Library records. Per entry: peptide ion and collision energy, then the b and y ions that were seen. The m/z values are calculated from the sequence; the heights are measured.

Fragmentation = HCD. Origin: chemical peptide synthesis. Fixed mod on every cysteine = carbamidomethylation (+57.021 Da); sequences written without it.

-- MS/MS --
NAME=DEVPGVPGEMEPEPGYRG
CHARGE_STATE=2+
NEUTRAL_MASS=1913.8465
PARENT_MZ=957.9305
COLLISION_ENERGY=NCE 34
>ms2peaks
232.140 [0.03] "y2"
245.077 [0.89] "b2"
344.145 [0.24] "b3"
395.204 [0.01] "y3"
441.198 [0.02] "b4"
452.225 [0.11] "y4"
498.219 [0.26] "b5"
549.278 [0.61] "y5"
597.288 [0.13] "b6"
659.790 [0.49] "y12(2+)"
678.321 [0.02] "y6"
709.324 [0.03] "y13(2+)"
775.373 [0.71] "y7"
786.362 [0.14] "y15(2+)"
904.416 [0.13] "y8"
1035.456 [0.15] "y9"
1164.499 [0.03] "y10"
1221.521 [0.09] "y11"
1318.573 [1.00] "y12"
1474.663 [0.02] "y14"
1571.716 [0.03] "y15"

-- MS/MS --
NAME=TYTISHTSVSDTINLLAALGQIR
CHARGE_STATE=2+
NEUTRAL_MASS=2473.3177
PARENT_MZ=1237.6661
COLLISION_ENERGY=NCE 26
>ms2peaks
175.119 [0.08] "y1"
265.118 [0.06] "b2"
366.166 [0.12] "b3"
473.283 [0.48] "y4"
586.367 [0.22] "y5"
647.302 [0.06] "b12(2+)"
657.404 [0.43] "y6"
703.341 [0.29] "b6"
728.441 [0.56] "y7"
804.389 [0.65] "b7"
841.525 [0.37] "y8"
891.421 [0.20] "b8"
955.029 [0.75] "y18(2+)"
990.489 [0.43] "b9"
998.545 [0.61] "y19(2+)"
1055.087 [0.20] "y20(2+)"
1068.652 [0.42] "y10"
1105.611 [0.46] "y21(2+)"
1181.736 [0.09] "y11"
1192.548 [0.48] "b11"
1282.784 [0.61] "y12"
1397.811 [0.29] "y13"
1406.680 [0.19] "b13"
1484.843 [1.00] "y14"
1583.911 [0.26] "y15"
1670.944 [0.67] "y16"
1746.891 [0.23] "b16"
1771.991 [0.57] "y17"

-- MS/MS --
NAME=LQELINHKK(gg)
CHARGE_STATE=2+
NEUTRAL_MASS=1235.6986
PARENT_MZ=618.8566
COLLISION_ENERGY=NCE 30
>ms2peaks
242.150 [0.72] "b2"
261.156 [0.21] "y1"
371.193 [0.51] "b3"
389.251 [0.29] "y2"
433.764 [0.05] "y6(2+)"
484.277 [0.21] "b4"
498.285 [0.20] "y7(2+)"
526.310 [0.24] "y3"
562.315 [0.30] "y8(2+)"
597.361 [0.04] "b5"
640.353 [0.48] "y4"
753.437 [0.45] "y5"
848.462 [0.05] "b7"
866.521 [0.46] "y6"
976.557 [0.11] "b8"
995.563 [1.00] "y7"
1123.622 [0.04] "y8"

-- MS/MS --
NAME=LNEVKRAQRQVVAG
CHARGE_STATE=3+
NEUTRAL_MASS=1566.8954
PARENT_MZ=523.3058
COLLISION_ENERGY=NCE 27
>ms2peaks
147.076 [0.16] "y2"
228.134 [0.19] "b2"
246.145 [0.01] "y3"
357.177 [0.07] "b3"
492.789 [0.05] "y9(2+)"
548.323 [0.02] "b9(2+)"
556.836 [0.17] "y10(2+)"
606.370 [0.35] "y11(2+)"
612.352 [0.02] "b10(2+)"
661.886 [0.15] "b11(2+)"
670.891 [0.94] "y12(2+)"
711.420 [0.35] "b12(2+)"
727.913 [1.00] "y13(2+)"
746.939 [0.07] "b13(2+)"

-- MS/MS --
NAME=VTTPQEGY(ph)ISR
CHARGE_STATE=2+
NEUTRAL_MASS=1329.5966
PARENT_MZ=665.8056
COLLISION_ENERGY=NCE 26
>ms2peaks
201.123 [0.03] "b2"
262.151 [0.01] "y2"
375.235 [0.01] "y3"
466.697 [0.02] "y7(2+)"
515.224 [1.00] "y8(2+)"
565.748 [0.40] "y9(2+)"
616.271 [0.02] "y10(2+)"
656.325 [0.01] "b6"
675.286 [0.08] "y5"
804.329 [0.05] "y6"
932.387 [0.01] "y7"
1029.440 [0.27] "y8"
1130.488 [0.05] "y9"

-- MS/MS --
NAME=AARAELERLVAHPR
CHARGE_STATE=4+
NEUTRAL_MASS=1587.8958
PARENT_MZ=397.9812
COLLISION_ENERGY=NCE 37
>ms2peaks
136.589 [0.05] "y2(2+)"
143.081 [0.05] "b2"
175.119 [0.55] "y1"
205.119 [0.05] "y3(2+)"
272.172 [1.00] "y2"
299.183 [0.07] "b3"
370.220 [0.02] "b4"
409.231 [0.09] "y3"
424.764 [0.02] "y7(2+)"
449.249 [0.58] "b8(2+)"
472.269 [0.01] "b13(3+)"
480.268 [0.15] "y4"
482.948 [0.01] "y12(3+)"
489.286 [0.04] "y8(2+)"
499.262 [0.13] "b5"
505.791 [0.20] "b9(2+)"
506.627 [0.09] "y13(3+)"
545.828 [0.05] "y9(2+)"
555.325 [0.40] "b10(2+)"
579.336 [0.06] "y5"
590.844 [0.19] "b11(2+)"
612.346 [0.04] "b6"
645.867 [0.09] "y11(2+)"
692.420 [0.04] "y6"
741.389 [0.06] "b7"